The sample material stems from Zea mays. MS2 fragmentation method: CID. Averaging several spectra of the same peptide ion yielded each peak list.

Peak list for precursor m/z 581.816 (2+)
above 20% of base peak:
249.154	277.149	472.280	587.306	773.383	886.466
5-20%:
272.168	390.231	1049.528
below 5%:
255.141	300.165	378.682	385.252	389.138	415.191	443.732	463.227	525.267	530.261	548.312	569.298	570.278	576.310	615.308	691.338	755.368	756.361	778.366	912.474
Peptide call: LYLWDSLPR
Certainty: near certain, 99%
Share of listed intensity explained: 98%
Annotated peaks:
| m/z | ion |
|---|---|
| 249.154 | a2 |
| 255.141 | y2-17 |
| 272.168 | y2 |
| 277.149 | b2 |
| 300.165 | int(LW) |
| 378.682 | y6-17^2+ |
| 385.252 | y3 |
| 389.138 | int(WDS) |
| 390.231 | b3 |
| 415.191 | int(LWD) |
| 443.732 | y7^2+ |
| 463.227 | int(YLW) |
| 472.280 | y4 |
| 525.267 | y8^2+ |
| 548.312 | a4 |
| 569.298 | y5-18 |
| 570.278 | y5-17 |
| 576.310 | b4 |
| 587.306 | y5 |
| 691.338 | b5 |
| 755.368 | y6-18 |
| 756.361 | y6-17 |
| 773.383 | y6 |
| 778.366 | b6 |
| 886.466 | y7 |
| 1049.528 | y8 |